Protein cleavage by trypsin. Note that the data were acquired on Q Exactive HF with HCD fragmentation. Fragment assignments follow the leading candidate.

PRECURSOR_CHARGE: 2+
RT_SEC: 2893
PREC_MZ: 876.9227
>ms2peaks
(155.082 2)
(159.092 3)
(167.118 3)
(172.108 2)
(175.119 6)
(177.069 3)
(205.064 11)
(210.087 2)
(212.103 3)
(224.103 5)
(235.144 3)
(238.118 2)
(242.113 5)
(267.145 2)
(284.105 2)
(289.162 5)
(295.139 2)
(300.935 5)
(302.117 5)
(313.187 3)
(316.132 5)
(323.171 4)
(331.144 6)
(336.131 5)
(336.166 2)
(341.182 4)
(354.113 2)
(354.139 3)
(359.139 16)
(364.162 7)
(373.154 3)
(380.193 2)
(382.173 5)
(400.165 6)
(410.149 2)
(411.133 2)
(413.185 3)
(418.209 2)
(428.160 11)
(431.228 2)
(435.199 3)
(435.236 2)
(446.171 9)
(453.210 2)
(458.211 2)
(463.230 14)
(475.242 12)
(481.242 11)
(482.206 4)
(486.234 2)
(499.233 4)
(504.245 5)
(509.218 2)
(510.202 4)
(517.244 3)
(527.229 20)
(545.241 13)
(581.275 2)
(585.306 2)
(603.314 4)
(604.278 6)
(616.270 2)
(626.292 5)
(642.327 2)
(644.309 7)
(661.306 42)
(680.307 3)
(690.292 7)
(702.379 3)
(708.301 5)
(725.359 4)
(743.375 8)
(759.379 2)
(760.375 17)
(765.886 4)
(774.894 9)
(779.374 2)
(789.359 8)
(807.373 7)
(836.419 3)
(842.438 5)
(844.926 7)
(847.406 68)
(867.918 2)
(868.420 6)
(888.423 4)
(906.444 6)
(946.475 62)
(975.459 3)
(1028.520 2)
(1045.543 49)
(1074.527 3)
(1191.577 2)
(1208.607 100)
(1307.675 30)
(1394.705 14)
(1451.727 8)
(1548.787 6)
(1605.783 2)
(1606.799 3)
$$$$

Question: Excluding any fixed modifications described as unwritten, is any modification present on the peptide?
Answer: Yes, modified as follows: oxidation on M1.

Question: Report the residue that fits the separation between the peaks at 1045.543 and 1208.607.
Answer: Peak-to-peak difference 163.064; matches tyrosine (Y), residue mass 163.063.

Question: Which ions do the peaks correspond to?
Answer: {"155.082": "internal-GP", "159.092": "W immonium", "175.119": "y_1", "177.069": "a_2", "205.064": "b_2", "212.103": "internal-GPG", "224.103": "internal-PGS-H2O", "238.118": "b_3-CH4SO", "242.113": "internal-PGS", "284.105": "b_3-H2O", "289.162": "y_2", "295.139": "b_4-CH4SO", "302.117": "b_3", "316.132": "internal-EW", "331.144": "a_4", "341.182": "internal-PGSV", "359.139": "b_4", "382.173": "b_5-CH4SO", "428.160": "b_5-H2O", "446.171": "b_5", "458.211": "y_3-NH3", "475.242": "y_3", "481.242": "b_6-CH4SO", "504.245": "internal-PGSVY", "517.244": "a_6", "527.229": "b_6-H2O", "545.241": "b_6", "603.314": "internal-PGSVYV", "604.278": "y_4", "644.309": "b_7-CH4SO", "661.306": "y_5", "680.307": "a_7", "690.292": "b_7-H2O", "708.301": "b_7", "743.375": "b_8-CH4SO", "760.375": "y_6", "765.886": "y_14-H2O 2+", "774.894": "y_14 2+", "779.374": "a_8", "789.359": "b_8-H2O", "807.373": "b_8", "842.438": "b_9-CH4SO", "844.926": "precursor-CH4SO 2+", "847.406": "y_7", "867.918": "precursor-H2O 2+", "888.423": "b_9-H2O", "906.444": "b_9", "946.475": "y_8", "975.459": "b_10-H2O", "1028.520": "y_9-NH3", "1045.543": "y_9", "1074.527": "b_11-H2O", "1191.577": "y_10-NH3", "1208.607": "y_10", "1307.675": "y_11", "1394.705": "y_12", "1451.727": "y_13", "1548.787": "y_14"}

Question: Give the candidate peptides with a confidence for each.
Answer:
1) M[+15.9949]GPGSVYVVSVGEWNR (99%)

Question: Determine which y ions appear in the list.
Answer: y1, y2, y3, y4, y5, y6, y7, y8, y9, y10, y11, y12, y13 and y14.